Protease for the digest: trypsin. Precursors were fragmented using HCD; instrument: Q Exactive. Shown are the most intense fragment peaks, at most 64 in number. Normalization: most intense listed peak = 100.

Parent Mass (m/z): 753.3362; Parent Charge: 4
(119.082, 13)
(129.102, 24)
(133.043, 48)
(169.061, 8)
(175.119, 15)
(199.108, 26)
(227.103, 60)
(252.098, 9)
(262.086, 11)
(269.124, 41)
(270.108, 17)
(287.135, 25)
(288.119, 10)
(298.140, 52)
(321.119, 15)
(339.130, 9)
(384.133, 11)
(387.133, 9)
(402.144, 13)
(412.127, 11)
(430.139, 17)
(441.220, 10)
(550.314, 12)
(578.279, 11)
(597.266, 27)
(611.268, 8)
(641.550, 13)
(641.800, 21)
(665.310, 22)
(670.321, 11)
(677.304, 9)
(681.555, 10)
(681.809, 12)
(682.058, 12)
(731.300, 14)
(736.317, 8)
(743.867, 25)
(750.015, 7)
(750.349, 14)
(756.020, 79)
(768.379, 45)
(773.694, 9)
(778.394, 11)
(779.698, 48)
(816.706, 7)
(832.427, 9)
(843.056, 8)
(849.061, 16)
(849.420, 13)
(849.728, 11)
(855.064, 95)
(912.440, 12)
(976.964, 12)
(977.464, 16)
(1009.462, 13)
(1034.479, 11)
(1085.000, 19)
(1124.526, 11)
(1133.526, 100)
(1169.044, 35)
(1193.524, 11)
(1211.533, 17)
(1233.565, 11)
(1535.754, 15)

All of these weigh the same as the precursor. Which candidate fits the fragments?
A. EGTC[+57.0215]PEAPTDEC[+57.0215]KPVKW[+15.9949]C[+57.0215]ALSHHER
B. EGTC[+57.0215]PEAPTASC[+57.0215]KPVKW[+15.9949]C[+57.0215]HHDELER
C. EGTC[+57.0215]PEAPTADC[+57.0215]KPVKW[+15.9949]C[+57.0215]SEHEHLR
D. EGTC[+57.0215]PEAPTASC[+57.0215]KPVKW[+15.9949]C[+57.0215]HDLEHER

Best fit: A
Ion types: b and y; matched: 22 for A, 10 for B, 10 for C and 11 for D.

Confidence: 90%
Fragment assignments:
- y1, 175.119
- y3, 441.220
- y4, 578.279
- y5, 665.310
- y6, 778.394
- y8, 1009.462
- y9, 1211.533
- y10^2+, 670.321
- y12, 1535.754
- y12^2+, 768.379
- y13^2+, 832.427
- y14^2+, 912.440
- y15^2+, 976.964
- y16^2+, 1034.479
- y17^2+, 1085.000
- y18^2+, 1133.526
- y18^3+, 756.020
- y19^2+, 1169.044
- y19^3+, 779.698
- y20^2+, 1233.565
- y21^3+, 855.064
- y22^4+, 681.555
- b3, 288.119
- y2-17, 287.135
- y9-18, 1193.524
- y9-18^2+, 597.266
- y18-18^2+, 1124.526
- b2-18, 169.061
- b3-18, 270.108
- b4-18, 430.139
- internal PT, 199.108
- internal PE, 227.103
- internal TC[+57.0215], 262.086
- internal PEA, 298.140
- internal C[+57.0215]PE, 387.133
- internal PEAPTD, 611.268
- internal PTDEC[+57.0215]K, 731.300
- Imm-C(cam), 133.043
- y22^4+ 13C, 681.809
- y22^4+ 13C2, 682.058
- y15^2+ 13C, 977.464